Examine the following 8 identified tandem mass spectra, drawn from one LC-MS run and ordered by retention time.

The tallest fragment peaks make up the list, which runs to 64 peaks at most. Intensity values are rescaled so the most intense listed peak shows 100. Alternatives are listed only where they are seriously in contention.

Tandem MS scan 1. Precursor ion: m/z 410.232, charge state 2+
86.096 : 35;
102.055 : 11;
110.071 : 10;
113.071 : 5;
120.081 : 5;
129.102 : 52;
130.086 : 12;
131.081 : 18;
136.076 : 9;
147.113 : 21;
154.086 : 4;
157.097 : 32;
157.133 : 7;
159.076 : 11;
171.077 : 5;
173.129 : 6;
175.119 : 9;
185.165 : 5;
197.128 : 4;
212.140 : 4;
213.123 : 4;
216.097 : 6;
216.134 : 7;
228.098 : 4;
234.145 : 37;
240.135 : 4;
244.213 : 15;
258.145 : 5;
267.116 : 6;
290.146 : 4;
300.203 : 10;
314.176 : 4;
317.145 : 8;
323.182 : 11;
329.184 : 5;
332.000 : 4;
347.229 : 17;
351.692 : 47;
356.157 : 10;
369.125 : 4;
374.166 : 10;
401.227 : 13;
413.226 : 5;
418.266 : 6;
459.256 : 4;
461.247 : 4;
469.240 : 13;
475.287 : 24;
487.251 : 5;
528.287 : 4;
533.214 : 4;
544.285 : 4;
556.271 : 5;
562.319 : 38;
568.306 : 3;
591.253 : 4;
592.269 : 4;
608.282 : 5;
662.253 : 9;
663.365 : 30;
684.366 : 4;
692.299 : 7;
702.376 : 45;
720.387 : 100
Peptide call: VGTSGAISK
Probability: 99%
Marked peaks:
86.096 : 35 immonium L/I;
102.055 : 11 none;
110.071 : 10 none;
113.071 : 5 none;
120.081 : 5 none;
129.102 : 52 a2;
130.086 : 12 y1-NH3;
131.081 : 18 int GT-CO;
136.076 : 9 none;
147.113 : 21 y1;
154.086 : 4 none;
157.097 : 32 b2;
157.133 : 7 none;
159.076 : 11 int GT;
171.077 : 5 none;
173.129 : 6 none;
175.119 : 9 none;
185.165 : 5 none;
197.128 : 4 none;
212.140 : 4 none;
213.123 : 4 none;
216.097 : 6 int SGA;
216.134 : 7 y2-H2O;
228.098 : 4 none;
234.145 : 37 y2;
240.135 : 4 b3-H2O;
244.213 : 15 none;
258.145 : 5 b3;
267.116 : 6 none;
290.146 : 4 none;
300.203 : 10 none;
314.176 : 4 none;
317.145 : 8 int TSGA;
323.182 : 11 y7-H2O++;
329.184 : 5 int SGAI;
332.000 : 4 none;
347.229 : 17 y3;
351.692 : 47 y8-H2O++;
356.157 : 10 none;
369.125 : 4 none;
374.166 : 10 none;
401.227 : 13 precursor-H2O++;
413.226 : 5 none;
418.266 : 6 y4;
459.256 : 4 none;
461.247 : 4 none;
469.240 : 13 none;
475.287 : 24 y5;
487.251 : 5 none;
528.287 : 4 none;
533.214 : 4 none;
544.285 : 4 none;
556.271 : 5 none;
562.319 : 38 y6;
568.306 : 3 b7-H2O;
591.253 : 4 none;
592.269 : 4 none;
608.282 : 5 none;
662.253 : 9 none;
663.365 : 30 y7;
684.366 : 4 none;
692.299 : 7 none;
702.376 : 45 y8-H2O;
720.387 : 100 y8

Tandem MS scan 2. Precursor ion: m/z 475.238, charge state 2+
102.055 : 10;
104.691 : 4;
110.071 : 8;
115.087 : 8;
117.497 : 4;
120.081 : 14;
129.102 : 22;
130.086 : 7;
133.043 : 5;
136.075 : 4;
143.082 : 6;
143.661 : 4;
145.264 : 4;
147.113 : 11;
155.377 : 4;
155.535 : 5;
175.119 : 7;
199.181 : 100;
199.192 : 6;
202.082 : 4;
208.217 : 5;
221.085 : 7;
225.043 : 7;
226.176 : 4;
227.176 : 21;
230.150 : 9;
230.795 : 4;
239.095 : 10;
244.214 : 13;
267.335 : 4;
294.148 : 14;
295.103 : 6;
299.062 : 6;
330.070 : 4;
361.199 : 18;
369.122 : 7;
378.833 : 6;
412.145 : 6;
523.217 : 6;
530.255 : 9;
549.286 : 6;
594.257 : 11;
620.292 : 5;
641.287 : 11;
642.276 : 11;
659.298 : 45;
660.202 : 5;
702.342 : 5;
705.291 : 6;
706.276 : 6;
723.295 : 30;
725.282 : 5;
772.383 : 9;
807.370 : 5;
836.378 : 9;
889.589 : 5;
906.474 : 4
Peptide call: LIEANDM[+15.9949]K
Probability: 99%
Marked peaks:
102.055 : 10 immonium E;
104.691 : 4 none;
110.071 : 8 none;
115.087 : 8 none;
117.497 : 4 none;
120.081 : 14 none;
129.102 : 22 y1-H2O;
130.086 : 7 y1-NH3;
133.043 : 5 none;
136.075 : 4 none;
143.082 : 6 none;
143.661 : 4 none;
145.264 : 4 none;
147.113 : 11 y1;
155.377 : 4 none;
155.535 : 5 none;
175.119 : 7 none;
199.181 : 100 a2;
199.192 : 6 none;
202.082 : 4 none;
208.217 : 5 none;
221.085 : 7 none;
225.043 : 7 none;
226.176 : 4 none;
227.176 : 21 b2;
230.150 : 9 y2-CH4SO;
230.795 : 4 none;
239.095 : 10 none;
244.214 : 13 none;
267.335 : 4 none;
294.148 : 14 y2;
295.103 : 6 none;
299.062 : 6 none;
330.070 : 4 none;
361.199 : 18 none;
369.122 : 7 none;
378.833 : 6 none;
412.145 : 6 none;
523.217 : 6 y4;
530.255 : 9 y5-CH4SO;
549.286 : 6 none;
594.257 : 11 y5;
620.292 : 5 none;
641.287 : 11 none;
642.276 : 11 none;
659.298 : 45 y6-CH4SO;
660.202 : 5 none;
702.342 : 5 none;
705.291 : 6 y6-H2O;
706.276 : 6 y6-NH3;
723.295 : 30 y6;
725.282 : 5 none;
772.383 : 9 y7-CH4SO;
807.370 : 5 none;
836.378 : 9 y7;
889.589 : 5 none;
906.474 : 4 none

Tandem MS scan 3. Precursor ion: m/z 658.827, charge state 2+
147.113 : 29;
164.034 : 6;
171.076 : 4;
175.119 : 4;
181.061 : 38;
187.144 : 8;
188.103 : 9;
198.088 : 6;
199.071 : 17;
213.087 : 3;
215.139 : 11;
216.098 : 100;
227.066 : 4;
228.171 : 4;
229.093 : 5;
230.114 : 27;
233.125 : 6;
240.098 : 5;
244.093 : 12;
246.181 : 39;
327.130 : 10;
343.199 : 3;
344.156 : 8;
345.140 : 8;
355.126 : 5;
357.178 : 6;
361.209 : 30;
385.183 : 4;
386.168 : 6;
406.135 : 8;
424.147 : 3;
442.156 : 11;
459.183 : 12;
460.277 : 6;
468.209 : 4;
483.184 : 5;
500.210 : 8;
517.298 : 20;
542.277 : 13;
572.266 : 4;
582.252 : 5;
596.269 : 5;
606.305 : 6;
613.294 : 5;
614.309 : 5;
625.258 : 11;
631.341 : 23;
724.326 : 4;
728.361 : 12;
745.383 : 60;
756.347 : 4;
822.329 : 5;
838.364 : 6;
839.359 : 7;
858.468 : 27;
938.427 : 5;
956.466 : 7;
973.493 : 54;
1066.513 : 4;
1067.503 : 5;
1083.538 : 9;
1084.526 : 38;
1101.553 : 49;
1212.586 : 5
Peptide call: SQQDINNGVDVK
Probability: 99%
Marked peaks:
147.113 : 29 y1;
164.034 : 6 none;
171.076 : 4 none;
175.119 : 4 none;
181.061 : 38 none;
187.144 : 8 none;
188.103 : 9 a2;
198.088 : 6 b2-H2O;
199.071 : 17 b2-NH3;
213.087 : 3 none;
215.139 : 11 none;
216.098 : 100 b2;
227.066 : 4 none;
228.171 : 4 y2-H2O;
229.093 : 5 int NN;
230.114 : 27 none;
233.125 : 6 none;
240.098 : 5 none;
244.093 : 12 int QD;
246.181 : 39 y2;
327.130 : 10 b3-NH3;
343.199 : 3 y3-H2O;
344.156 : 8 b3;
345.140 : 8 none;
355.126 : 5 none;
357.178 : 6 int QDI;
361.209 : 30 y3;
385.183 : 4 int NNGV;
386.168 : 6 int NGVD;
406.135 : 8 none;
424.147 : 3 none;
442.156 : 11 b4-NH3;
459.183 : 12 b4;
460.277 : 6 y4;
468.209 : 4 none;
483.184 : 5 none;
500.210 : 8 none;
517.298 : 20 y5;
542.277 : 13 y10-H2O++;
572.266 : 4 b5;
582.252 : 5 none;
596.269 : 5 none;
606.305 : 6 y11-H2O++;
613.294 : 5 none;
614.309 : 5 y6-NH3;
625.258 : 11 none;
631.341 : 23 y6;
724.326 : 4 none;
728.361 : 12 y7-NH3;
745.383 : 60 y7;
756.347 : 4 none;
822.329 : 5 none;
838.364 : 6 none;
839.359 : 7 b8-H2O;
858.468 : 27 y8;
938.427 : 5 b9-H2O;
956.466 : 7 y9-NH3;
973.493 : 54 y9;
1066.513 : 4 none;
1067.503 : 5 none;
1083.538 : 9 y10-H2O;
1084.526 : 38 y10-NH3;
1101.553 : 49 y10;
1212.586 : 5 y11-NH3

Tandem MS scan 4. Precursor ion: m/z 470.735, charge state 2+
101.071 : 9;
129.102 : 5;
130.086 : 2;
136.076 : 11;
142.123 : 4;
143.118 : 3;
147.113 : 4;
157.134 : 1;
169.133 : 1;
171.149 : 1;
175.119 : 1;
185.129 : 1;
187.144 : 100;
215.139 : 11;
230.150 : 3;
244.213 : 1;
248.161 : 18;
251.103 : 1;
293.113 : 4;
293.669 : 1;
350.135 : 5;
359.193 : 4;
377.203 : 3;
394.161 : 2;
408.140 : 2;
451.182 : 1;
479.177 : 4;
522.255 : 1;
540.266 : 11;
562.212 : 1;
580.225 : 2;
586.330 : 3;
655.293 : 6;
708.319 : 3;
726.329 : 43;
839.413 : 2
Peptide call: TIADYETK
Probability: 99%
Marked peaks:
101.071 : 9 none;
129.102 : 5 y1-H2O;
130.086 : 2 y1-NH3;
136.076 : 11 immonium Y;
142.123 : 4 none;
143.118 : 3 none;
147.113 : 4 y1;
157.134 : 1 int IA-CO;
169.133 : 1 none;
171.149 : 1 none;
175.119 : 1 none;
185.129 : 1 int IA;
187.144 : 100 a2;
215.139 : 11 b2;
230.150 : 3 y2-H2O;
244.213 : 1 none;
248.161 : 18 y2;
251.103 : 1 none;
293.113 : 4 int YE;
293.669 : 1 none;
350.135 : 5 int ADY;
359.193 : 4 y3-H2O;
377.203 : 3 y3;
394.161 : 2 int YET;
408.140 : 2 int DYE;
451.182 : 1 none;
479.177 : 4 int ADYE;
522.255 : 1 y4-H2O;
540.266 : 11 y4;
562.212 : 1 none;
580.225 : 2 none;
586.330 : 3 none;
655.293 : 6 y5;
708.319 : 3 y6-H2O;
726.329 : 43 y6;
839.413 : 2 y7

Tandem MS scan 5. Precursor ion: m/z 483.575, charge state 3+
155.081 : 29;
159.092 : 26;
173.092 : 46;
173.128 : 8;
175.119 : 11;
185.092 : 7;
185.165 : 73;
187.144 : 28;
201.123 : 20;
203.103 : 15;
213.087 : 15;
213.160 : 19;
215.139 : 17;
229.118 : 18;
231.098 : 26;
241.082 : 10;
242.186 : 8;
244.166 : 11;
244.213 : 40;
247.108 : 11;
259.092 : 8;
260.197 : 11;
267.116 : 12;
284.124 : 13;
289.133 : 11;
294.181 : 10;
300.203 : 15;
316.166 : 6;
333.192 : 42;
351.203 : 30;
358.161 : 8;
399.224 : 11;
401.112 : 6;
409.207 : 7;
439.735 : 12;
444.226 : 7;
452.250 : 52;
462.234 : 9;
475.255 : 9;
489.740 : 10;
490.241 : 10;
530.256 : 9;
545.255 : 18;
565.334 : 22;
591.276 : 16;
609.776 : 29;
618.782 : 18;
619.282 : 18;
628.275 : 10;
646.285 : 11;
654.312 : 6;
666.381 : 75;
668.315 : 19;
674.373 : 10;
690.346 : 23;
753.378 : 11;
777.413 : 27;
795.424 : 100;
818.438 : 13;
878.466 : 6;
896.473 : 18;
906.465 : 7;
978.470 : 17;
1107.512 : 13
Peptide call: IVEEC[+57.0215]KVEEWK
Probability: 99%
Marked peaks:
155.081 : 29 none;
159.092 : 26 immonium W;
173.092 : 46 none;
173.128 : 8 none;
175.119 : 11 none;
185.092 : 7 none;
185.165 : 73 a2;
187.144 : 28 none;
201.123 : 20 none;
203.103 : 15 none;
213.087 : 15 none;
213.160 : 19 b2;
215.139 : 17 none;
229.118 : 18 none;
231.098 : 26 none;
241.082 : 10 none;
242.186 : 8 none;
244.166 : 11 none;
244.213 : 40 none;
247.108 : 11 none;
259.092 : 8 none;
260.197 : 11 none;
267.116 : 12 none;
284.124 : 13 none;
289.133 : 11 none;
294.181 : 10 none;
300.203 : 15 none;
316.166 : 6 y2-NH3;
333.192 : 42 y2;
351.203 : 30 none;
358.161 : 8 int VEE;
399.224 : 11 none;
401.112 : 6 none;
409.207 : 7 none;
439.735 : 12 none;
444.226 : 7 y3-H2O;
452.250 : 52 none;
462.234 : 9 y3;
475.255 : 9 none;
489.740 : 10 y7++;
490.241 : 10 y7++ iso1;
530.256 : 9 none;
545.255 : 18 y8-H2O++;
565.334 : 22 none;
591.276 : 16 y4;
609.776 : 29 y9-H2O++;
618.782 : 18 y9++;
619.282 : 18 y9++ iso1;
628.275 : 10 none;
646.285 : 11 none;
654.312 : 6 none;
666.381 : 75 none;
668.315 : 19 y10++;
674.373 : 10 none;
690.346 : 23 y5;
753.378 : 11 none;
777.413 : 27 none;
795.424 : 100 none;
818.438 : 13 y6;
878.466 : 6 none;
896.473 : 18 none;
906.465 : 7 none;
978.470 : 17 y7;
1107.512 : 13 y8
Probable co-eluting peptide: ATETITGFK, 2+, precursor 484.26. Ions: b2 173.092, y2 294.181, y3 351.203, y4 452.250, y5 565.334, y6 666.381, y7 795.424, y8 896.473

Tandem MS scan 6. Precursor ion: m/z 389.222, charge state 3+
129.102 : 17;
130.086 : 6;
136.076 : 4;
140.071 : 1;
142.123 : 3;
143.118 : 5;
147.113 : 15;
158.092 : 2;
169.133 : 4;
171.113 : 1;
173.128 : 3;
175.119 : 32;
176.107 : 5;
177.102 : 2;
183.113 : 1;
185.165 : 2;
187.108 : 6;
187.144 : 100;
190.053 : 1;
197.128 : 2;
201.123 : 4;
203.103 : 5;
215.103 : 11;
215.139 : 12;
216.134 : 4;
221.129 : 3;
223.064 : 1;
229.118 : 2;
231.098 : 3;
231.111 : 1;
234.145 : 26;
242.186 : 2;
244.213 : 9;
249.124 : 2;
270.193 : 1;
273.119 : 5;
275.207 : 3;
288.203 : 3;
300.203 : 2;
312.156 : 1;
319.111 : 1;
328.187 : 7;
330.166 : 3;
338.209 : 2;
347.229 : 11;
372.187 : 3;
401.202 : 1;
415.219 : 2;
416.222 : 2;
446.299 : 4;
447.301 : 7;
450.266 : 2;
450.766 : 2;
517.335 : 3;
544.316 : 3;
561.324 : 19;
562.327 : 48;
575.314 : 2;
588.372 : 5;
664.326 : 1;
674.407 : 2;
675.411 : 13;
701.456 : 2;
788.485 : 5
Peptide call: FTESLAEIKK
Probability: 90%
Marked peaks:
129.102 : 17 y1-H2O;
130.086 : 6 y1-NH3;
136.076 : 4 none;
140.071 : 1 none;
142.123 : 3 none;
143.118 : 5 none;
147.113 : 15 y1;
158.092 : 2 none;
169.133 : 4 none;
171.113 : 1 none;
173.128 : 3 none;
175.119 : 32 none;
176.107 : 5 none;
177.102 : 2 none;
183.113 : 1 none;
185.165 : 2 none;
187.108 : 6 none;
187.144 : 100 none;
190.053 : 1 none;
197.128 : 2 none;
201.123 : 4 none;
203.103 : 5 none;
215.103 : 11 none;
215.139 : 12 none;
216.134 : 4 none;
221.129 : 3 a2;
223.064 : 1 none;
229.118 : 2 none;
231.098 : 3 none;
231.111 : 1 b2-H2O;
234.145 : 26 none;
242.186 : 2 none;
244.213 : 9 none;
249.124 : 2 b2;
270.193 : 1 none;
273.119 : 5 none;
275.207 : 3 y2;
288.203 : 3 none;
300.203 : 2 none;
312.156 : 1 none;
319.111 : 1 none;
328.187 : 7 none;
330.166 : 3 none;
338.209 : 2 none;
347.229 : 11 none;
372.187 : 3 none;
401.202 : 1 none;
415.219 : 2 none;
416.222 : 2 none;
446.299 : 4 none;
447.301 : 7 none;
450.266 : 2 y8-H2O++;
450.766 : 2 y8-H2O++ iso1;
517.335 : 3 y4;
544.316 : 3 none;
561.324 : 19 none;
562.327 : 48 none;
575.314 : 2 none;
588.372 : 5 y5;
664.326 : 1 none;
674.407 : 2 none;
675.411 : 13 none;
701.456 : 2 y6;
788.485 : 5 y7
Probable co-eluting peptide: TLDVLSK, 2+, precursor 388.23. Ions: b2 215.139, y2 234.145, b3 330.166, y3 347.229, y4 446.299, y5 561.324, y6 674.407

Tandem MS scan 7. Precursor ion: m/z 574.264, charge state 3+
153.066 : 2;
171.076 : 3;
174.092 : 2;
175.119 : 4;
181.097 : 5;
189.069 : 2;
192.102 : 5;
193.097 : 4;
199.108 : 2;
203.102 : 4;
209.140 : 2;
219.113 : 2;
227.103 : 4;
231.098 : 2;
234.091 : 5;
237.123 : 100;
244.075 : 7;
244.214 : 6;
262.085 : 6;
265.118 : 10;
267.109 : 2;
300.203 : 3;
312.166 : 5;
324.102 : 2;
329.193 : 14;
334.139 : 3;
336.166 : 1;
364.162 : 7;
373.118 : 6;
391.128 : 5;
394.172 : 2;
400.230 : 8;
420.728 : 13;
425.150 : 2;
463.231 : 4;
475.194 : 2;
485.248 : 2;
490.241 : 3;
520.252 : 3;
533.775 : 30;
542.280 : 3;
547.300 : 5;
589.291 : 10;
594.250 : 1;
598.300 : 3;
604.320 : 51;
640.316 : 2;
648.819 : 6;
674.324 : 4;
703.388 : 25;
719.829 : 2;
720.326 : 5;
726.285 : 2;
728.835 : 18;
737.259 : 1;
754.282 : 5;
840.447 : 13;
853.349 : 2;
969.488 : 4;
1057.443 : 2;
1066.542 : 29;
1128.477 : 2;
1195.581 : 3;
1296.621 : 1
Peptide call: TYC[+57.0215]TEPEHVGFAPGR
Probability: 99%
Marked peaks:
153.066 : 2 none;
171.076 : 3 none;
174.092 : 2 none;
175.119 : 4 y1;
181.097 : 5 none;
189.069 : 2 none;
192.102 : 5 none;
193.097 : 4 none;
199.108 : 2 int EP-CO;
203.102 : 4 int TE-CO;
209.140 : 2 none;
219.113 : 2 int FA;
227.103 : 4 int EP;
231.098 : 2 int TE;
234.091 : 5 int C[+57.0215]T-CO;
237.123 : 100 a2;
244.075 : 7 int C[+57.0215]T-H2O;
244.214 : 6 none;
262.085 : 6 int C[+57.0215]T;
265.118 : 10 b2;
267.109 : 2 int EH;
300.203 : 3 none;
312.166 : 5 y3-NH3;
324.102 : 2 int YC[+57.0215];
329.193 : 14 y3;
334.139 : 3 none;
336.166 : 1 none;
364.162 : 7 int PEH;
373.118 : 6 int C[+57.0215]TE-H2O;
391.128 : 5 int C[+57.0215]TE;
394.172 : 2 none;
400.230 : 8 y4;
420.728 : 13 y8++;
425.150 : 2 b3;
463.231 : 4 int PEHV;
475.194 : 2 none;
485.248 : 2 y9++;
490.241 : 3 none;
520.252 : 3 int PEHVG;
533.775 : 30 y10++;
542.280 : 3 none;
547.300 : 5 y5;
589.291 : 10 y11-H2O++;
594.250 : 1 none;
598.300 : 3 y11++;
604.320 : 51 y6;
640.316 : 2 none;
648.819 : 6 y12++;
674.324 : 4 none;
703.388 : 25 y7;
719.829 : 2 y13-H2O++;
720.326 : 5 y13-NH3++;
726.285 : 2 none;
728.835 : 18 y13++;
737.259 : 1 none;
754.282 : 5 none;
840.447 : 13 y8;
853.349 : 2 none;
969.488 : 4 y9;
1057.443 : 2 none;
1066.542 : 29 y10;
1128.477 : 2 none;
1195.581 : 3 y11;
1296.621 : 1 y12

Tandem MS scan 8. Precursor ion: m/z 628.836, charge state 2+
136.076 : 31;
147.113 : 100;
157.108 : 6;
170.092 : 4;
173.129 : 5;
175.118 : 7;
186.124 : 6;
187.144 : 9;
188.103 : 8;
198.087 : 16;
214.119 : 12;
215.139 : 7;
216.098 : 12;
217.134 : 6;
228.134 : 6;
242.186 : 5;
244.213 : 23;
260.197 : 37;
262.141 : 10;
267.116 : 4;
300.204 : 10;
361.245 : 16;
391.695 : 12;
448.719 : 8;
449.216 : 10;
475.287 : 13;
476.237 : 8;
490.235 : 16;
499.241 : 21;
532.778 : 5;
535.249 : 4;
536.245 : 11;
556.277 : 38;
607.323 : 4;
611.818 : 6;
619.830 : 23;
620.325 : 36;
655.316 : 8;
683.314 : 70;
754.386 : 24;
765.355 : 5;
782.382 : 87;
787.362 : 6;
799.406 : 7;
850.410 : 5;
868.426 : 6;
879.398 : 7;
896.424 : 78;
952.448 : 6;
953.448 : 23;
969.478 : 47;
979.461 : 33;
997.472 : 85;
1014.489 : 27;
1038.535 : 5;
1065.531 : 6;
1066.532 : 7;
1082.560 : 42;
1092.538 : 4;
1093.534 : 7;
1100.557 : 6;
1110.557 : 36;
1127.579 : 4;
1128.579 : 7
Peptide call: RYESFVNTLK
Probability: 99%
Marked peaks:
136.076 : 31 immonium Y;
147.113 : 100 y1;
157.108 : 6 none;
170.092 : 4 none;
173.129 : 5 none;
175.118 : 7 none;
186.124 : 6 int VN-CO;
187.144 : 9 int TL-CO;
188.103 : 8 int NT-CO;
198.087 : 16 int NT-H2O;
214.119 : 12 int VN;
215.139 : 7 int TL;
216.098 : 12 int NT;
217.134 : 6 none;
228.134 : 6 none;
242.186 : 5 y2-H2O;
244.213 : 23 none;
260.197 : 37 y2;
262.141 : 10 none;
267.116 : 4 none;
300.204 : 10 none;
361.245 : 16 y3;
391.695 : 12 b6++;
448.719 : 8 b7++;
449.216 : 10 b3;
475.287 : 13 y4;
476.237 : 8 none;
490.235 : 16 b8-H2O++;
499.241 : 21 b8++;
532.778 : 5 none;
535.249 : 4 none;
536.245 : 11 b4;
556.277 : 38 none;
607.323 : 4 none;
611.818 : 6 none;
619.830 : 23 precursor-H2O++;
620.325 : 36 precursor-NH3++;
655.316 : 8 a5;
683.314 : 70 b5;
754.386 : 24 a6;
765.355 : 5 b6-NH3;
782.382 : 87 b6;
787.362 : 6 none;
799.406 : 7 none;
850.410 : 5 none;
868.426 : 6 a7;
879.398 : 7 b7-NH3;
896.424 : 78 b7;
952.448 : 6 none;
953.448 : 23 none;
969.478 : 47 a8;
979.461 : 33 b8-H2O;
997.472 : 85 b8;
1014.489 : 27 none;
1038.535 : 5 none;
1065.531 : 6 none;
1066.532 : 7 none;
1082.560 : 42 y9-H2O;
1092.538 : 4 b9-H2O;
1093.534 : 7 b9-NH3;
1100.557 : 6 y9;
1110.557 : 36 b9;
1127.579 : 4 none;
1128.579 : 7 none

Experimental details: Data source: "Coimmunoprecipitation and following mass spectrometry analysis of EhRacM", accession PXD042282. The sample was taken from Entamoeba histolytica HM-1:IMSS. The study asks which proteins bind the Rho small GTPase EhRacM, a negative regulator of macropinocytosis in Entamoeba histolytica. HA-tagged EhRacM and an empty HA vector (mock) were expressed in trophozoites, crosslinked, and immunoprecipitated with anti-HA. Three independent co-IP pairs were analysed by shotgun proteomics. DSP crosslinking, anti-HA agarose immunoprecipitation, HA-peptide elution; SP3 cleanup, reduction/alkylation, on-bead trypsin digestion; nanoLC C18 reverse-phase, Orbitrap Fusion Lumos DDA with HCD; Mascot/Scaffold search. Sample conditions: strain: HM-1:IMSS; material: trophozoites; genotype: HA-EhRacM overexpression; treatment: DSP crosslinking; medium: BIS medium; extract: anti-HA co-immunoprecipitation eluate. For digestion, trypsin was used. The mass spectrometer was Orbitrap Fusion Lumos.